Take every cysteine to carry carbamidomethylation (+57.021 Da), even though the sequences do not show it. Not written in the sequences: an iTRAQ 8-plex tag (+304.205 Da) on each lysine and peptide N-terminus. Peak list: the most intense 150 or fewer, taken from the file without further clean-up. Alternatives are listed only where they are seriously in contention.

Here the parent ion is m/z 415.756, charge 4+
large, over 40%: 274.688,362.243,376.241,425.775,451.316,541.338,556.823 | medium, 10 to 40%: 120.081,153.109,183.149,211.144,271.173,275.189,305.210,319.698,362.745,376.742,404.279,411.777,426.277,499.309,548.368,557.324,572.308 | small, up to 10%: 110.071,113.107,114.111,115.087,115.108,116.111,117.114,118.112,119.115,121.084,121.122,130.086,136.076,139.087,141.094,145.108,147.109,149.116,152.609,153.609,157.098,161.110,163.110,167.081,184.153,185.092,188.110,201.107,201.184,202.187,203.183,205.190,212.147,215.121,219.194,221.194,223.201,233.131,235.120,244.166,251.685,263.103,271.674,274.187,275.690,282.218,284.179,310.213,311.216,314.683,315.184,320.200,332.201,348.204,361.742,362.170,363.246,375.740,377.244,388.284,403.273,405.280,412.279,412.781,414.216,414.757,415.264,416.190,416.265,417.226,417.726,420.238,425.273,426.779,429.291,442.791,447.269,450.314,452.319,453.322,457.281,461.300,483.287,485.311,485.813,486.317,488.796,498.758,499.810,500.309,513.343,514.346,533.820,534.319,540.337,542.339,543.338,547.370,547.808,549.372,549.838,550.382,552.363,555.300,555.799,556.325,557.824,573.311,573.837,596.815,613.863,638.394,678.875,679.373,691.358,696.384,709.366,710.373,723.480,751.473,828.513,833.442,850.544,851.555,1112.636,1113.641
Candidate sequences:
1. VHPIVFDPK (prob. 99%)
Modifications: only the fixed ones
Molecular formula: C65[13C]14H126N18[15N]2O18
Calculated mass: 1658.9969 Da
Cleavages seen: 8 of 8
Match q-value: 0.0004
Taxon: Phaeodactylum tricornutum
Neutral mass: 1658.995 Da
Peak labels: imm(H) = 110.07, tag reporter = 113.11, tag reporter = 114.11, tag reporter = 115.11, tag reporter = 116.11, tag reporter = 117.11, tag reporter = 118.11, tag reporter = 119.12, tag reporter = 121.12, internal-PI-CO = 183.15, internal-PI-CO+i = 184.15, internal-PI = 211.14, internal-PI+i = 212.15, internal-HP = 235.12, internal-FD = 263.10, b2²⁺ = 271.17, b2²⁺+i = 271.67, y2²⁺ = 274.69, y2²⁺+i = 275.19, y2²⁺+2i = 275.69, tag ion = 305.21, internal-PIV = 310.21, internal-PIV+i = 311.22, b3²⁺ = 319.70, b3²⁺+i = 320.20, y3²⁺ = 332.20, internal-HPI = 348.20, internal-VFD = 362.17, b4²⁺ = 376.24, b4²⁺+i = 376.74, b4²⁺+2i = 377.24, b1 = 404.28, b1+i = 405.28, b5²⁺ = 425.78, b5²⁺+i = 426.28, b5²⁺+2i = 426.78, internal-HPIV = 447.27, y1 = 451.32, y1+i = 452.32, y1+2i = 453.32, internal-PIVF = 457.28, b6²⁺ = 499.31, b6²⁺+i = 499.81, b6²⁺+2i = 500.31, a2 = 513.34, a2+i = 514.35, b2 = 541.34, b2+i = 542.34, b2+2i = 543.34, y2 = 548.37, y2+i = 549.37, b7²⁺ = 556.82, b7²⁺+i = 557.32, b7²⁺+2i = 557.82, internal-PIVFD = 572.31, internal-PIVFD+i = 573.31, b3 = 638.39, a4 = 723.48, b4 = 751.47, b5 = 850.54, b5+i = 851.56, b7 = 1112.64, b7+i = 1113.64

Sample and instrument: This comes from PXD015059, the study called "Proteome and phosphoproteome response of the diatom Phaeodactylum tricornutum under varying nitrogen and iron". The sample analysed here came from Phaeodactylum tricornutum. Recorded for this sample: material: cells. Cleaved with trypsin. Run on LTQ Orbitrap Velos.